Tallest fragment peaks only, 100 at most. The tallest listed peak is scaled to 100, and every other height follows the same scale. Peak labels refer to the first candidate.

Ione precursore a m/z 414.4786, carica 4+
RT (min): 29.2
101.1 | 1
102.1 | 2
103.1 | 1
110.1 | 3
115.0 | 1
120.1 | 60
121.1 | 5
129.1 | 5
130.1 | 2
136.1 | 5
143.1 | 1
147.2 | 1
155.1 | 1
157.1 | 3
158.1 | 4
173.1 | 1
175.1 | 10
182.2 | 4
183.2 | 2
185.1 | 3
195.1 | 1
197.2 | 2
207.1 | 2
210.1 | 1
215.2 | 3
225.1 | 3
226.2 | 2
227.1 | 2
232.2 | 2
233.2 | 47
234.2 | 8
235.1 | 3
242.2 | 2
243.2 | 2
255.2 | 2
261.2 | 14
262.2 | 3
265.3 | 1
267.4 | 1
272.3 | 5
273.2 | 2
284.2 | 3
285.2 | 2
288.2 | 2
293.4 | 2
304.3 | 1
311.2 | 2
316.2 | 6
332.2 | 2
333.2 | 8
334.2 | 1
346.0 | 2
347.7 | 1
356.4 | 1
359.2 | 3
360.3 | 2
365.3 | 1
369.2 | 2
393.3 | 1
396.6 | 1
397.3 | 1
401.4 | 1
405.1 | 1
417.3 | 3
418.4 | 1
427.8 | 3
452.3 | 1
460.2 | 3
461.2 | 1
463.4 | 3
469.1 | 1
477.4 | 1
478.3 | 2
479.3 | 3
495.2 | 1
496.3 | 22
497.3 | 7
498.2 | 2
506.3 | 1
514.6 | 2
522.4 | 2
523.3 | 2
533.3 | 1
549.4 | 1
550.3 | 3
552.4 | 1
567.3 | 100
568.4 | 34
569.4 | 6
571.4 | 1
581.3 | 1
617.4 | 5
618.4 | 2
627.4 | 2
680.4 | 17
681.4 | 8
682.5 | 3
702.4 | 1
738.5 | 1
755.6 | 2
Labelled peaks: imm(H) 110.1, imm(Y) 136.1, y(1)-H2O+ 157.1, y(1)-NH3+ 158.1, y(1)+ 175.1, b(2)+ 242.2, y(2)+ 272.3, b(7)++ 427.8, y(4)+ 460.2
Ranking:
  KLPQYSHVIETSPR (probable, 90%)
Mods: none
Precursor mass error: +0.9 ppm
Explained intensity: 7%
Observed mass: 1653.885 Da
Order not fixed by the main ion series: K1-L2, P3-H7, V8-E10, T11-S12

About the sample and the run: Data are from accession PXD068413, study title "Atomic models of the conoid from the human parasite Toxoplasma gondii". Taxon: Toxoplasma gondii. Digestion of the proteins employed trypsin. Spectrometer: Orbitrap Eclipse. Fragments were measured at unit resolution, so match them within 0.5 m/z.